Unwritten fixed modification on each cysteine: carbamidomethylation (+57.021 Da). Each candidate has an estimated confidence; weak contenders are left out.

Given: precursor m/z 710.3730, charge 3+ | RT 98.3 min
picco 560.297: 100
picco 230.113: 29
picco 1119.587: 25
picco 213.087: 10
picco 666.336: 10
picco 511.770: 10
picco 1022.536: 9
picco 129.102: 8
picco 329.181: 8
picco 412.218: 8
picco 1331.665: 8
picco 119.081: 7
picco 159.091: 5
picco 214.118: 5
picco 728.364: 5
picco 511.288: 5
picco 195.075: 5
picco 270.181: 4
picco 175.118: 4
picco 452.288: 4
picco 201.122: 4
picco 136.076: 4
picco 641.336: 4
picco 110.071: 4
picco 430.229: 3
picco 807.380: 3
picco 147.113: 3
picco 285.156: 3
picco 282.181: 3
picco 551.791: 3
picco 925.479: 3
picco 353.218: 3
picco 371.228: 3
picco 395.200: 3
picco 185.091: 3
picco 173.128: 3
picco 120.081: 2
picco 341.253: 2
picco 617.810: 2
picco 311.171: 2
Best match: VNAYLIHDTADWKDLNLK (confidence 90%)
Elemental formula: C97H149N25O29 | Theoretical neutral mass: 2128.0953 Da | Intensity explained: 11% | Cleavages seen: 4 of 17 | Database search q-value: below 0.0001 | Neutral mass: 2128.097 Da | Order not fixed by the main ion series: V1-N2, Y4-I6, H7-L17
Identified fragments:
  129.102 y1-H2O
  159.091 imm W
  214.118 b2
  728.364 y12^2
  136.076 imm Y
  110.071 imm H
  147.113 y1
  285.156 b3

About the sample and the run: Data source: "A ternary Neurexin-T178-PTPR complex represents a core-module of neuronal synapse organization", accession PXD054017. Species listed for the study: Mus musculus and Rattus norvegicus. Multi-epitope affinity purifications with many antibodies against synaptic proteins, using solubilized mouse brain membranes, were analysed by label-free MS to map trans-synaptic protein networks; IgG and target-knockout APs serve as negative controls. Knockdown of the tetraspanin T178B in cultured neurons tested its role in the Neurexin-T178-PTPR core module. Recorded for this sample: material: brain membrane fraction; treatment: none (input membranes); method: Q Exactive HF-X, HCD top25. Cleaved with trypsin. Which fragmentation method? HCD.